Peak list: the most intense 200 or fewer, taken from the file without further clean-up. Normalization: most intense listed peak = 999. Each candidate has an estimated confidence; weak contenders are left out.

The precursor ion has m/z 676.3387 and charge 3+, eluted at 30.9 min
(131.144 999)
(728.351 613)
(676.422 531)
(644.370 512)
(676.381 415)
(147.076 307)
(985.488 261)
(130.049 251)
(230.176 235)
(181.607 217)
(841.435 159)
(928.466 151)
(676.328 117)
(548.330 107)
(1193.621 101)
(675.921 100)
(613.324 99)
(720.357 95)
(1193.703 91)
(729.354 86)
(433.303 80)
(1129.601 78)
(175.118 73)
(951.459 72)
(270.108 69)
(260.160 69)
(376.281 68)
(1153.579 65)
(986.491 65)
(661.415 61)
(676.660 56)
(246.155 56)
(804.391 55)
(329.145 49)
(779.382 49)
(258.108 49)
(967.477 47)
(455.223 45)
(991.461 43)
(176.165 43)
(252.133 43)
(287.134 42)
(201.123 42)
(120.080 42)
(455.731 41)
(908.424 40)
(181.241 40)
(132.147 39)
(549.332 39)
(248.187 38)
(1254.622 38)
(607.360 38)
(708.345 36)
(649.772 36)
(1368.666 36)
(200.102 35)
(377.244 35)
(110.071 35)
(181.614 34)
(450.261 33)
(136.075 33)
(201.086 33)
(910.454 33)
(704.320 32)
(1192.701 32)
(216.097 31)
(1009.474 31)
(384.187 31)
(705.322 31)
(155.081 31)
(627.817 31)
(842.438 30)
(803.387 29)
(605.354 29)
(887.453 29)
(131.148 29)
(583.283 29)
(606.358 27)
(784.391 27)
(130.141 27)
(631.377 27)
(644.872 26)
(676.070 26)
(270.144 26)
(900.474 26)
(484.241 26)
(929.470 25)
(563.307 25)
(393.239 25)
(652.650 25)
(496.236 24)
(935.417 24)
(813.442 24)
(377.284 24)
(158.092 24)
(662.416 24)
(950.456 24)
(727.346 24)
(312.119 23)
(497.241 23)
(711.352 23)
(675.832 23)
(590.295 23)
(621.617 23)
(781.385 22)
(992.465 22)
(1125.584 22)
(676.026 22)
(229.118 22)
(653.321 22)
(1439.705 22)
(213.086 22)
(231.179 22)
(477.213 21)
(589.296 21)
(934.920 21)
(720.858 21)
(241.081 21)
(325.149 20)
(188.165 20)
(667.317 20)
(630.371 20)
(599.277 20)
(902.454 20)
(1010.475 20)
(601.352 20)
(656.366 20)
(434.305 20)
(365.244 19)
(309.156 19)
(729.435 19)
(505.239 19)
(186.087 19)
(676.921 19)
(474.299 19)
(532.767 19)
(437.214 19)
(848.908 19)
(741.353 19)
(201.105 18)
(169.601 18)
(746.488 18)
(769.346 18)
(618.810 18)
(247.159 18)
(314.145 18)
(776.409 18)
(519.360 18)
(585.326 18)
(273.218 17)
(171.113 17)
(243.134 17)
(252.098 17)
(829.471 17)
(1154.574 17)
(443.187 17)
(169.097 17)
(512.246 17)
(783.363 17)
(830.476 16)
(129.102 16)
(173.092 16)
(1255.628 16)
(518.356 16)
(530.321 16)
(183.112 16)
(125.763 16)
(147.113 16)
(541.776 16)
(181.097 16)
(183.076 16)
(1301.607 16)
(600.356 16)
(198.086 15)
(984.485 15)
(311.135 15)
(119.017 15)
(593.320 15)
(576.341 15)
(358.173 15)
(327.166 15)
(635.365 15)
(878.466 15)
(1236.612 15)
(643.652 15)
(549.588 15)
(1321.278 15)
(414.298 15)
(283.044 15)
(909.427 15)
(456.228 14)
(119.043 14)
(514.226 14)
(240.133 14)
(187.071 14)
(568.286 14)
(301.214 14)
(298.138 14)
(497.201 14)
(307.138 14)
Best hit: (+229.16)-YGYDISGPATNAQEAIQ - 99%
Formula: C86[13C]4H136N21[15N]O31
Precursor error: +4.7 ppm
Protein match: Formate acetyltransferase 1 (pflB, P09373)
Location: 241-257
Taxon: Escherichia coli
Cleavage: one end was not made by the enzyme
Order taken from the database: P8-A9, Q13-A15
Peak assignments: [(131.144, "reporter"), (728.351, "b4"), (147.076, "y1"), (985.488, "b7"), (841.435, "b5"), (928.466, "b6"), (613.324, "b3"), (729.354, "b4+i"), (260.160, "y2"), (1153.579, "b9"), (986.491, "b7+i"), (329.145, "internal AQE"), (967.477, "b7-H2O"), (252.133, "internal PAT-H2O"), (287.134, "internal ATN"), (132.147, "reporter+i"), (1254.622, "b10"), (1368.666, "b11"), (450.261, "b2"), (136.075, "immonium Y"), (910.454, "b6-H2O"), (384.187, "internal PATN"), (842.438, "b5+i"), (131.148, "reporter"), (583.283, "internal PATNAQ"), (130.141, "reporter"), (270.144, "internal PAT"), (900.474, "a6"), (929.470, "b6+i"), (393.239, "b1"), (813.442, "a5"), (1125.584, "a9"), (1439.705, "b12"), (365.244, "a1"), (314.145, "internal NAQ"), (585.326, "a3"), (243.134, "y2-NH3"), (1154.574, "b9+i"), (1255.628, "b10+i"), (311.135, "internal AQE-H2O"), (358.173, "internal ATNA"), (327.166, "internal GPAT"), (1236.612, "b10-H2O")]

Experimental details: This one is from Escherichia coli. Experimental condition: strain: DH5-alpha; material: cell lysate digest; medium: LB broth. The proteins had been digested by trypsin. The spectra come from Orbitrap Fusion, and fragmentation was by HCD.